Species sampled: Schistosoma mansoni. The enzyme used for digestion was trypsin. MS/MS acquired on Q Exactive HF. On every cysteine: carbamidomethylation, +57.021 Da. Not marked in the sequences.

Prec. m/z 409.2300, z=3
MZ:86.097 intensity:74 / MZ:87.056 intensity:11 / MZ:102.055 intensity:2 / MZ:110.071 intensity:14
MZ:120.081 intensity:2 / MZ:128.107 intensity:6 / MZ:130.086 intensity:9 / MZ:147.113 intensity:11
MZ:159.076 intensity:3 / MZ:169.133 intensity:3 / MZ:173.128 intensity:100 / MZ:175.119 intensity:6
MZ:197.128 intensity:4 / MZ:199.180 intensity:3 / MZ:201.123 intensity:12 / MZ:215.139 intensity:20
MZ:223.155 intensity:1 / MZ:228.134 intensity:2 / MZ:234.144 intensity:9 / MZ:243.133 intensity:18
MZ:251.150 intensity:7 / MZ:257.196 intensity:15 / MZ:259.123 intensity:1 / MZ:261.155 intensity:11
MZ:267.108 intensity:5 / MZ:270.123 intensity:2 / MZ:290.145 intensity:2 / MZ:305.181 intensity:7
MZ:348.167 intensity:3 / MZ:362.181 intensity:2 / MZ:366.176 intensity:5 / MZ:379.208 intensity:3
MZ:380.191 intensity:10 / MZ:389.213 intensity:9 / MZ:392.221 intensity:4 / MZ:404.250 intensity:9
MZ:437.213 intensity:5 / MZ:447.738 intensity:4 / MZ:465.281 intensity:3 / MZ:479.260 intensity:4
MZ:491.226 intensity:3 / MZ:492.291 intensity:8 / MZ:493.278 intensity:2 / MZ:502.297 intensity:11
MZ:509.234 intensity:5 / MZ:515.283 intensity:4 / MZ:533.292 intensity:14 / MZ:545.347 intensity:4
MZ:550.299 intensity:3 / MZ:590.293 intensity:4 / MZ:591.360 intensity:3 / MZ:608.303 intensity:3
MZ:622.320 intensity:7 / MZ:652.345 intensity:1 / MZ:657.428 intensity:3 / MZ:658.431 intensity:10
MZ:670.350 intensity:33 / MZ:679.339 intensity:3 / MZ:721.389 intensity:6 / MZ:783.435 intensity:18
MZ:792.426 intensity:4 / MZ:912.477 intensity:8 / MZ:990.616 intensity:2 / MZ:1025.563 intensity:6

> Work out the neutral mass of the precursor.
The value is 1224.668 Da, the product of (m/z − 1.00728) and 3.

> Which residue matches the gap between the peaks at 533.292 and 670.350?
The residue matching the gap of 137.058 is histidine (H), residue mass 137.059.

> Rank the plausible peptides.
SLLELHEVASK
Est. probability: 99%

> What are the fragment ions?
- imm L/I, 86.097
- imm E, 102.055
- imm H, 110.071
- y1-NH3, 130.086
- y1, 147.113
- int AS, 159.076
- a2, 173.128
- b2, 201.123
- int LE-CO, 215.139
- int LH-CO, 223.155
- y2, 234.144
- int LE, 243.133
- int LH, 251.150
- int HE, 267.108
- y3, 305.181
- int HEV-H2O, 348.167
- int ELH-H2O, 362.181
- int HEV, 366.176
- int ELH, 380.191
- y7(2+), 392.221
- y4, 404.250
- int HEVA, 437.213
- y8-H2O(2+), 447.738
- int LHEV, 479.260
- int LELH, 493.278
- int ELHE, 509.234
- y5-H2O, 515.283
- y5, 533.292
- y6-H2O, 652.345
- y6, 670.350
- y7, 783.435
- y8, 912.477
- y9, 1025.563